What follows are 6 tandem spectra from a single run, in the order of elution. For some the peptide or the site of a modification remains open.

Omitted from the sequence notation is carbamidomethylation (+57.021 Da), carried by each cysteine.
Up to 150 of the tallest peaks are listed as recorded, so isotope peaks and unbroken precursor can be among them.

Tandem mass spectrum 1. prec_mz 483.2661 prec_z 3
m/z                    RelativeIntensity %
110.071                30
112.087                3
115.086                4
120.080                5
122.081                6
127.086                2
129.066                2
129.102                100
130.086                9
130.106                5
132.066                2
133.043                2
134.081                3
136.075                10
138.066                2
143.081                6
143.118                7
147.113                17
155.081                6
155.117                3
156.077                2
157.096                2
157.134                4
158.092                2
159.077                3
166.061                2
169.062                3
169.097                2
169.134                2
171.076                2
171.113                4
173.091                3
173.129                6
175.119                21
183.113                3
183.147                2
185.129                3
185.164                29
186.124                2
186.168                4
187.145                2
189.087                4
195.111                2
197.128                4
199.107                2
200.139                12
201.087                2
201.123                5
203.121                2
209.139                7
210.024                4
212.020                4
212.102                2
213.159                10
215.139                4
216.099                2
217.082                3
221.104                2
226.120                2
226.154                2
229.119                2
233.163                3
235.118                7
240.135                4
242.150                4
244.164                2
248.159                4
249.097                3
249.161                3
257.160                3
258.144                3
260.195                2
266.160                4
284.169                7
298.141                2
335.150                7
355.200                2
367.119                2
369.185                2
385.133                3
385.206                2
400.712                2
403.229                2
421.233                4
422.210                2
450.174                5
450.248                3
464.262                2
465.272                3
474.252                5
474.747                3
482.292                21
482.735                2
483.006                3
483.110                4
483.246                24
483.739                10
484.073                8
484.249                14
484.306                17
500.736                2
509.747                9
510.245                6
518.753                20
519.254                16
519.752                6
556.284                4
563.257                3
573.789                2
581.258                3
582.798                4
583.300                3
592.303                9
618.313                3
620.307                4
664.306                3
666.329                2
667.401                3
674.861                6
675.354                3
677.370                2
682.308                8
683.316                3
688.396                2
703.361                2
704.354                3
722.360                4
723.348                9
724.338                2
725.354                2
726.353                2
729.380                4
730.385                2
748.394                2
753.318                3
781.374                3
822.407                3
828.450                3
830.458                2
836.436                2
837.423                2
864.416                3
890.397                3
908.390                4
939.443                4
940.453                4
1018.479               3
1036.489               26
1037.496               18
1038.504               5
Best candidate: VLAKPGTVTCHHK
Estimated confidence: 99%
Mods: only the fixed ones; Elemental formula: C63H106N20O17S; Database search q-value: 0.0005; Residues whose order the peaks leave open: G6-T7
Fragment assignments:
imm. H	110.071
y1-H2O	129.102
y1-NH3	130.086
y1-H2O 13C	130.106
imm. C(cam)	133.043
y1	147.113
a2	185.164
a2 13C	186.168
b2	213.159
int GTV-H2O	240.135
int GTV	258.144
y2-H2O	266.160
y2	284.169
y3	421.233
y9-H2O++	509.747
y9-H2O++ 13C	510.245
y9++	518.753
y9++ 13C	519.254
y9++ 13C2	519.752
y10-H2O++	573.789
y4	581.258
y10++	582.798
y10++ 13C	583.300
y11++	618.313
y5-H2O	664.306
b7	667.401
y12++	674.861
y5	682.308
y5 13C	683.316
y6	781.374
y7-H2O	864.416
y8	939.443
y8 13C	940.453
y9-H2O	1018.479
y9	1036.489
y9 13C	1037.496
y9 13C2	1038.504

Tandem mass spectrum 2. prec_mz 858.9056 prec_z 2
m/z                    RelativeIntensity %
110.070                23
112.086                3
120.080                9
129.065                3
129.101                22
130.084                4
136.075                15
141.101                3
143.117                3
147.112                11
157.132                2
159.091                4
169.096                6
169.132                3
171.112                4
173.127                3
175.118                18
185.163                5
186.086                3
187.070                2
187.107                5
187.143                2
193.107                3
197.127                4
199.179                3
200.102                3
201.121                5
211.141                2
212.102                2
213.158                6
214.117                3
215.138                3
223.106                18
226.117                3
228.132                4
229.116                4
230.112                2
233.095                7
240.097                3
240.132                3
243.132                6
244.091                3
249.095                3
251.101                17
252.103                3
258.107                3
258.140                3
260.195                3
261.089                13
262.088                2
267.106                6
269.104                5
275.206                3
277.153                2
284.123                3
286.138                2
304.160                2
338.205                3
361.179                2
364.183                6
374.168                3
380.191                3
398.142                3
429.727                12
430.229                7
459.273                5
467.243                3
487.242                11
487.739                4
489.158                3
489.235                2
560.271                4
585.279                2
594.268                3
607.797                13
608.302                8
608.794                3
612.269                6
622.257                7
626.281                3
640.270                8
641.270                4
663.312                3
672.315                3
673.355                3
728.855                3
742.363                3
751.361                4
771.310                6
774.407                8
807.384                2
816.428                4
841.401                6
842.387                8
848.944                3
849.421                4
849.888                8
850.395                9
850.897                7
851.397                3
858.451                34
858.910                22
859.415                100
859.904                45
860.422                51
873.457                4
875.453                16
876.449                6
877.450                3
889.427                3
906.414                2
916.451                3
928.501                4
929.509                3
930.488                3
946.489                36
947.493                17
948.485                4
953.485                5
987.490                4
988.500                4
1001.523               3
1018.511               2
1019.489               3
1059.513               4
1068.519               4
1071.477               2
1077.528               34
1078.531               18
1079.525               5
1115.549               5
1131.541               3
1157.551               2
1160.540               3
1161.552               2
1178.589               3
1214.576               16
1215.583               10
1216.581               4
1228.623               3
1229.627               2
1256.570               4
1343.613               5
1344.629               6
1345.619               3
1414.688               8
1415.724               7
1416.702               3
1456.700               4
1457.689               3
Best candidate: unknown

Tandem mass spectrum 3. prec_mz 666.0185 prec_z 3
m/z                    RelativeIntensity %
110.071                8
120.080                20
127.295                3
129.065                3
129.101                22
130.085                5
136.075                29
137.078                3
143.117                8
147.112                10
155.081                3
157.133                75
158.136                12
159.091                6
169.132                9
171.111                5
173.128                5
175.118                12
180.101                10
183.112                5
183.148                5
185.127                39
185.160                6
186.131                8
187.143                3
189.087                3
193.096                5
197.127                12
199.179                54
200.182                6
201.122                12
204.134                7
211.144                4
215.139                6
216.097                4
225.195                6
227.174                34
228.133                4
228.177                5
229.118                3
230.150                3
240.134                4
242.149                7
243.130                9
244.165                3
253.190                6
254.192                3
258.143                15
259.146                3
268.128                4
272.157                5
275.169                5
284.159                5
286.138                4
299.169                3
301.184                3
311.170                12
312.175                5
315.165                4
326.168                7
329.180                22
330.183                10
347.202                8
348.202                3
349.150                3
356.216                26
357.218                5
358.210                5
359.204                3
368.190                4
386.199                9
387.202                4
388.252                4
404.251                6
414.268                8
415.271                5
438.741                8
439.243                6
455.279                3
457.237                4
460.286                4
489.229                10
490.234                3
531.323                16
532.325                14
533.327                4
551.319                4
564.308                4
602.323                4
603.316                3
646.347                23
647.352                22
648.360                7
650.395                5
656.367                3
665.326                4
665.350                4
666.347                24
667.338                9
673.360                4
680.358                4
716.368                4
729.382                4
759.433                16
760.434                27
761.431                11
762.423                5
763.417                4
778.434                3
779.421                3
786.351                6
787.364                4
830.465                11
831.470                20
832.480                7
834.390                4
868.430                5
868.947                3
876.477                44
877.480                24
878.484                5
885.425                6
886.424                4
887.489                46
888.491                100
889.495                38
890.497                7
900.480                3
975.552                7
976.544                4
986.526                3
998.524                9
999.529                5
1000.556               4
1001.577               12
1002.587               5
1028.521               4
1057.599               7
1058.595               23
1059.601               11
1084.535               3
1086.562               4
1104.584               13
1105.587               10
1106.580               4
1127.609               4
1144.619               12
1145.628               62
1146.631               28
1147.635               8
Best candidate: ALDKNDEVIGYQFVSLGK
Estimated confidence: 60%
Fragment assignments:
imm. F	120.080
y1-H2O	129.101
y1-NH3	130.085
imm. Y	136.075
imm. Y 13C	137.078
y1	147.112
a2	157.133
a2 13C	158.136
b2	185.127
b2 13C	186.131
y2	204.134
int SLG-H2O	240.134
int SLG	258.143
int SLG 13C	259.146
a3	272.157
int GYQ	349.150
y4	404.251
y6	650.395
y7-H2O	760.434
y7-H2O 13C	761.431
y7	778.434
b7	786.351
b8	885.425
b8 13C	886.424
b9	998.524
b9 13C	999.529

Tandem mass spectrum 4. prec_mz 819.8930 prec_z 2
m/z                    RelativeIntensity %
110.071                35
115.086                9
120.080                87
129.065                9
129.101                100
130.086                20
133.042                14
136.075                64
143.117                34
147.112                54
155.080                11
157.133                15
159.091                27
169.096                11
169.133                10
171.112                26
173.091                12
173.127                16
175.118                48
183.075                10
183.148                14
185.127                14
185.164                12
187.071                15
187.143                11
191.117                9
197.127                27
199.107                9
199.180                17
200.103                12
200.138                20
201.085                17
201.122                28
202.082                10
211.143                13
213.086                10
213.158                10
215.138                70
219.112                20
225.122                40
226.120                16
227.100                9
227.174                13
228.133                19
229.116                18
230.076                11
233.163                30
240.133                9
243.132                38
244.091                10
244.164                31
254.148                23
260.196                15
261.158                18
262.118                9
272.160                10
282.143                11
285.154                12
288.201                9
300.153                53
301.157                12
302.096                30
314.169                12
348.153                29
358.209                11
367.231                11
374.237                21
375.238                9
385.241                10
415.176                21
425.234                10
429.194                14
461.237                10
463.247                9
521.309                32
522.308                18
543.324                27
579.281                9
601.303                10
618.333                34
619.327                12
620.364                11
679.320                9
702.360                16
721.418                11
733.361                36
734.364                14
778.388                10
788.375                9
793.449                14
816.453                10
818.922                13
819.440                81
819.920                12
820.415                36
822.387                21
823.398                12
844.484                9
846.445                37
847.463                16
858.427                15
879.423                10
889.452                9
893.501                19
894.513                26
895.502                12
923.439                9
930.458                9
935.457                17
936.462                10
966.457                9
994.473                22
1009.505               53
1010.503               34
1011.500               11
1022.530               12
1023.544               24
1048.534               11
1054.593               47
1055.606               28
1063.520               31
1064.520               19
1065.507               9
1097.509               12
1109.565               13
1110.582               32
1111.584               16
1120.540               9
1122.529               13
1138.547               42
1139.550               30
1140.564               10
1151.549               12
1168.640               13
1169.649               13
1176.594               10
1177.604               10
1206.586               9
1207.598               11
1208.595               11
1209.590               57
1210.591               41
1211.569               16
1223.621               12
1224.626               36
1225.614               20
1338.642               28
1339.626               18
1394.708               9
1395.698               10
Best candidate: ADIEAEYIDQMALR with an M+1 precursor
Estimated confidence: 99%
Mods: none; Elemental formula: C70H112N18O25S; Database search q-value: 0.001; Residues whose order the peaks leave open: A1-D2, Q10-A12
Fragment assignments:
imm. Y	136.075
y1	175.118
b2	187.071
a3	272.160
b3-H2O	282.143
y2	288.201
b3	300.153
b3 13C	301.157
int IEA	314.169
b4	429.194
y5-NH3	601.303
y5	618.333
y6	733.361
y6 13C	734.364
y7	846.445
y8	1009.505
y8 13C	1010.503
y8 13C2	1011.500
y9-H2O	1120.540
y9	1138.547
y9 13C	1139.550
y10	1209.590
y10 13C	1210.591
y11	1338.642

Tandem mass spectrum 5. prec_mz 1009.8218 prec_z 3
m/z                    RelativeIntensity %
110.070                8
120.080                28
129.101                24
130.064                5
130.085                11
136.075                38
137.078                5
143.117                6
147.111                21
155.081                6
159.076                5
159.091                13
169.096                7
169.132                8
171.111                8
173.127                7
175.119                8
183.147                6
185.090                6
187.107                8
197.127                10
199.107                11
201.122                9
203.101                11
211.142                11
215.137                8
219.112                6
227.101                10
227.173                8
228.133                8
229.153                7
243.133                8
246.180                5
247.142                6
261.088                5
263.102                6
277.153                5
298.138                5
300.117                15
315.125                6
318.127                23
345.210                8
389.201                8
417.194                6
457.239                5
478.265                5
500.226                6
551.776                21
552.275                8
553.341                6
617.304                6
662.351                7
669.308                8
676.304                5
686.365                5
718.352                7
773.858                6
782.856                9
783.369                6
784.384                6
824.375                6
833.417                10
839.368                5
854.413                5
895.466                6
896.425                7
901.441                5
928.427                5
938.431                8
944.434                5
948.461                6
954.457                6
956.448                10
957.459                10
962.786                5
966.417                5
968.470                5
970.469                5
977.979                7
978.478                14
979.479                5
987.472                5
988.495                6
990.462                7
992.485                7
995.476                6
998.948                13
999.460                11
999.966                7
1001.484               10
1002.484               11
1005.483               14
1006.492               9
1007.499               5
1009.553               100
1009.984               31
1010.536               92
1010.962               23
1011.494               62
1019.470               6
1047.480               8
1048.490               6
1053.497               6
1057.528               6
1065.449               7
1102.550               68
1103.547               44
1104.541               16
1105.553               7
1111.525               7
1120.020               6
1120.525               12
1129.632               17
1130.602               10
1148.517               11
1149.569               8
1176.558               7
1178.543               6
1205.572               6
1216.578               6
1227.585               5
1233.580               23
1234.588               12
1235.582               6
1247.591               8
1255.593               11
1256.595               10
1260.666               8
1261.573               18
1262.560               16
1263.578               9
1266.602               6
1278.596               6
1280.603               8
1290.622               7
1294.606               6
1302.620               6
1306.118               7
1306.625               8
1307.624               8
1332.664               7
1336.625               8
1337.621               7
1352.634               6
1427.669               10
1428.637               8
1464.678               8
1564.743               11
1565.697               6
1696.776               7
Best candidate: TTDVTGTIELPEGVEMVMPGDNIQMTVK with a sodium ion in place of a proton (+21.982 Da); the site is not settled
Estimated confidence: 40%
Fragment assignments:
y1-H2O	129.101
y1-NH3	130.085
y1	147.111
b2-H2O	185.090
b2	203.101
y2-NH3	229.153
y2	246.180
b3-H2O	300.117
b3	318.127
a4	389.201
b4	417.194
y4	478.265
b5-H2O	500.226
y10++	551.776
y10++ 13C	552.275
y11++	617.304
b7	676.304
y8	948.461
y9-H2O	987.472
y18++	998.948
y9	1005.483
y9 13C	1006.492
y9 13C2	1007.499
y10	1102.550
y10 13C	1103.547
y20++	1120.020
y20++ 13C	1120.525
y21++	1176.558
y11-NH3	1216.578
y11	1233.580
y11 13C	1234.588
y11 13C2	1235.582
y23++	1255.593
b12-H2O	1261.573
y24++	1306.118
y24++ 13C	1306.625
y12	1332.664
b13	1336.625
b13 13C	1337.621
b15	1564.743

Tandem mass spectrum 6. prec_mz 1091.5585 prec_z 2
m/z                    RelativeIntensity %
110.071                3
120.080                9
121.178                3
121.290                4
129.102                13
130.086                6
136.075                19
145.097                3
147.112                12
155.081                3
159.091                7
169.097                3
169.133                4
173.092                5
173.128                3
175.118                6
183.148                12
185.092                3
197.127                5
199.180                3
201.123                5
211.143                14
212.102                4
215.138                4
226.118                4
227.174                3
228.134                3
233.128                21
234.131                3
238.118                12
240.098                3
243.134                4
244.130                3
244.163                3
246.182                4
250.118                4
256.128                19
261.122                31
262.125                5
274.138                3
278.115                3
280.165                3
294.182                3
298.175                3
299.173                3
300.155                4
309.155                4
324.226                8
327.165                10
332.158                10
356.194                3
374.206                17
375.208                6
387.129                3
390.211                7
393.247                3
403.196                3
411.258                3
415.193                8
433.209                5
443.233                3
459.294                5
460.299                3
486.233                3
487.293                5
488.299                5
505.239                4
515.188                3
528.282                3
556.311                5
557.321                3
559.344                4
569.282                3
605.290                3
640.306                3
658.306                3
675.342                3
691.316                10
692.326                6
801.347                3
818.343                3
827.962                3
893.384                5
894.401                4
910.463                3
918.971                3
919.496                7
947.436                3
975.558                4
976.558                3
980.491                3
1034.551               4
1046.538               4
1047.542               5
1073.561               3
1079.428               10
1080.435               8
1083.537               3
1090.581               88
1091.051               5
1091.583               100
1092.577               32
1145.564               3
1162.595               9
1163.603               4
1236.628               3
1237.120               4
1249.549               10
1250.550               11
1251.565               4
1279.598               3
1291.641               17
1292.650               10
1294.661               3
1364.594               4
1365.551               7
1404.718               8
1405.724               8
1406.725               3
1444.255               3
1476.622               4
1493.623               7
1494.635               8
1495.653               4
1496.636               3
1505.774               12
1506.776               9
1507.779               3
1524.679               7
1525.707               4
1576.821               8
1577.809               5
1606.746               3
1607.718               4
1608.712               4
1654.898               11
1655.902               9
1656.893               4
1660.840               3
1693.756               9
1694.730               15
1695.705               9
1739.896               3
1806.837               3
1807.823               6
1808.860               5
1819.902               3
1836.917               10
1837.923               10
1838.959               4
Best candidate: ATTAPYATIEQDFNVAELVK with an M+1 precursor
Estimated confidence: 99%
Mods: none; Elemental formula: C98H153N23O33; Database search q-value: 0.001; Residues whose order the peaks leave open: A1-T2, D12-V15, A16-L18
Fragment assignments:
imm. F	120.080
y1-H2O	129.102
y1-NH3	130.086
imm. Y	136.075
a2	145.097
y1	147.112
b2-H2O	155.081
b2	173.092
y2	246.182
b3-H2O	256.128
b3	274.138
int VAE	300.155
b4-H2O	327.165
int APY	332.158
int APYA	403.196
int TAPY	433.209
y5	559.344
b6	605.290
b7-H2O	658.306
y16-NH3++	910.463
y16++	918.971
y9	1034.551
y19-H2O++	1046.538
p++	1091.051
y10-NH3	1145.564
y10	1162.595
y10 13C	1163.603
y11	1291.641
y11 13C	1292.650
y12	1404.718
y12 13C	1405.724
y12 13C2	1406.725
y13	1505.774
y13 13C	1506.776
y13 13C2	1507.779
y14	1576.821
y15	1739.896
y16-NH3	1819.902
y16	1836.917
y16 13C	1837.923

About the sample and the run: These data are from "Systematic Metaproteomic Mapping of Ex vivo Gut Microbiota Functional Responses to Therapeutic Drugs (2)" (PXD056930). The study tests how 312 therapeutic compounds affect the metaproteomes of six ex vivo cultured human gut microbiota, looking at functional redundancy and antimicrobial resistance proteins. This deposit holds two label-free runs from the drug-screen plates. Sample conditions: organism: human gut metagenome; material: feces (ex vivo cultured gut microbiota). enzyme=trypsin. Recorded with HCD fragmentation (instrument: Orbitrap Exploris 480).